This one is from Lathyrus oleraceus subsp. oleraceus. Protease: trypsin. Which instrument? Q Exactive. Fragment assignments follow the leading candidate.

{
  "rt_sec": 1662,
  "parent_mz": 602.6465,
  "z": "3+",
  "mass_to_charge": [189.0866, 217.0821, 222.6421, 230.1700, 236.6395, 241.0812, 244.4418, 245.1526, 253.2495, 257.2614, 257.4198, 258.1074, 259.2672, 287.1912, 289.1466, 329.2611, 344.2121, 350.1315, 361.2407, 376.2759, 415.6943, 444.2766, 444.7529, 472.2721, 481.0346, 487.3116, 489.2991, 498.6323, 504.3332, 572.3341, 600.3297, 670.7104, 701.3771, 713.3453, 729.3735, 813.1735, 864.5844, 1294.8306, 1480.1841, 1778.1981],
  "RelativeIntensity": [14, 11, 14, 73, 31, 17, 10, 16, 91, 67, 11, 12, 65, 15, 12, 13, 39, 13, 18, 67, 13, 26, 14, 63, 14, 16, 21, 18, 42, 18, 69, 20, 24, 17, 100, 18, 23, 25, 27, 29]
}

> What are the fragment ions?
- 376.2759: y1 +K[+229.1629]
- 504.3332: y2 +Q
- 287.1912: b1 +[+229.1629]-G
- 344.2121: b2 +G
- 472.2721: b3 +Q
- 600.3297: b4 +Q
- 729.3735: b5 +E
- 487.3116: y2-17
- 444.2766: a3
- 572.3341: a4
- 701.3771: a5
- 230.1700: cleaved tag

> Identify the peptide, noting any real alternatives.
[+229.1629]-GGQQEVESEEQK[+229.1629], confident

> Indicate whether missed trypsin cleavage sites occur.
Missed cleavages: none.

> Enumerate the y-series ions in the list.
y1 and y2.

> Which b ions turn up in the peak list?
b1, b2, b3, b4 and b5.

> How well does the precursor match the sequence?
The calculated m/z is 602.6476, so the error is -1.8 ppm.